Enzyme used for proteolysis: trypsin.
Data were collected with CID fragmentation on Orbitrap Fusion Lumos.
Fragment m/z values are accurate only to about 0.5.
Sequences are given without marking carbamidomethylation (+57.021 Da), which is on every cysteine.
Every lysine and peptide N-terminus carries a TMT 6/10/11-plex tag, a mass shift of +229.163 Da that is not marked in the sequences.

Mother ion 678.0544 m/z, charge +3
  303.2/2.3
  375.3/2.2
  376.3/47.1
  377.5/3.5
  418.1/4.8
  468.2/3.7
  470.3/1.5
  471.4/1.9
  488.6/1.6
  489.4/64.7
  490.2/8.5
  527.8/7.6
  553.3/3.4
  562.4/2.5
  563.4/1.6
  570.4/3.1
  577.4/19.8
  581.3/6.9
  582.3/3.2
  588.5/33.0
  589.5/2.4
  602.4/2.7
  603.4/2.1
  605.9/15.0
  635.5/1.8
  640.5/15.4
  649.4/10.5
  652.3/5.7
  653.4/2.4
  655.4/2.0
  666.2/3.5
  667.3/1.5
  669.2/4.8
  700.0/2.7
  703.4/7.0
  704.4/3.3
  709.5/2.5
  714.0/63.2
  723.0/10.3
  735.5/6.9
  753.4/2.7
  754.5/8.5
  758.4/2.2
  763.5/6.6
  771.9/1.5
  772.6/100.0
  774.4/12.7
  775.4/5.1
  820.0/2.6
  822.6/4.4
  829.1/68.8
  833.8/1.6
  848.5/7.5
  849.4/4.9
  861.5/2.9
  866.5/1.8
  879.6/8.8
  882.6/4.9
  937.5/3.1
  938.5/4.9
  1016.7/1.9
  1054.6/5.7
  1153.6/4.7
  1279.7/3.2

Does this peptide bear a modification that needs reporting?
None.

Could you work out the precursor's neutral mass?
M = (m/z − 1.00728) × 3 = 2031.141 Da.

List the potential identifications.
PQEAVQGDVGSFVLK
How sure: very strong

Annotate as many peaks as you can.
  376.3 y(1)
  489.4 y(2)
  490.2 y(2) 13C
  527.8 b(8)++
  570.4 y(3)-H2O
  577.4 b(9)++
  588.5 y(3)
  589.5 y(3) 13C
  605.9 b(10)++
  649.4 b(11)++
  655.4 b(4)
  714.0 b(12)-H2O++
  723.0 b(12)++
  735.5 y(4)
  754.5 b(5)
  763.5 b(13)-H2O++
  772.6 b(13)++
  820.0 b(14)-H2O++
  822.6 y(5)
  829.1 b(14)++
  879.6 y(6)
  882.6 b(6)
  1054.6 b(8)
  1153.6 b(9)
  1279.7 b(11)-H2O

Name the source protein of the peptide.
2-hydroxyacyl-CoA lyase 2 (ILVBL, A1L0T0), residues 390 to 404.

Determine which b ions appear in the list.
b4, b5, b6, b8, b9, b10, b11, b12, b13 and b14.